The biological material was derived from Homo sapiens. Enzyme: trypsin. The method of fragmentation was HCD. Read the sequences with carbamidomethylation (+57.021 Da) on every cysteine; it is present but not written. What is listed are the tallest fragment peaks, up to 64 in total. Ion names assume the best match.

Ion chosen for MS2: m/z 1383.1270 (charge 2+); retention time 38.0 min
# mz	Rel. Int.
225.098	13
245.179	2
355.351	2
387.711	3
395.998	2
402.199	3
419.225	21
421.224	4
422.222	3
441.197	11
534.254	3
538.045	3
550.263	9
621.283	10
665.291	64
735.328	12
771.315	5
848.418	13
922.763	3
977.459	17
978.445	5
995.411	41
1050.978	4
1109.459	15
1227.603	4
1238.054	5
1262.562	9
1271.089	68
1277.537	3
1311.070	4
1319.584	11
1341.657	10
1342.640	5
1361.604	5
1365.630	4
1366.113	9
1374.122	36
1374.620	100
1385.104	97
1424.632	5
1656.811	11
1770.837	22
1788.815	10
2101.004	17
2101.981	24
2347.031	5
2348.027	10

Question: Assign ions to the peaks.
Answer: 419.225 y4 | 534.254 y5 | 621.283 y6 | 735.328 y7 | 848.418 y8 | 977.459 y9 | 1227.603 y11 | 1341.657 y12 | 1656.811 y15 | 1770.837 y16 | 1050.978 y20^2+ | 1271.089 y24^2+ | 225.098 b2 | 421.224 b4 | 550.263 b5 | 665.291 b6 | 995.411 b10 | 1109.459 b11 | 1277.537 b13 | 1424.632 b14 | 1788.815 b17 | 2347.031 b22 | 1238.054 b23^2+ | 402.199 y4-17 | 1262.562 y24-17^2+ | 1374.122 parent-18^2+ | 1374.620 parent-17^2+ | 441.197 int(PVED) | 2348.027 b22 isotope

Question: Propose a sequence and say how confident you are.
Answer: SHPVEDGGTDNPAFNHIELNSDQSGK
Chance of being right: 0.99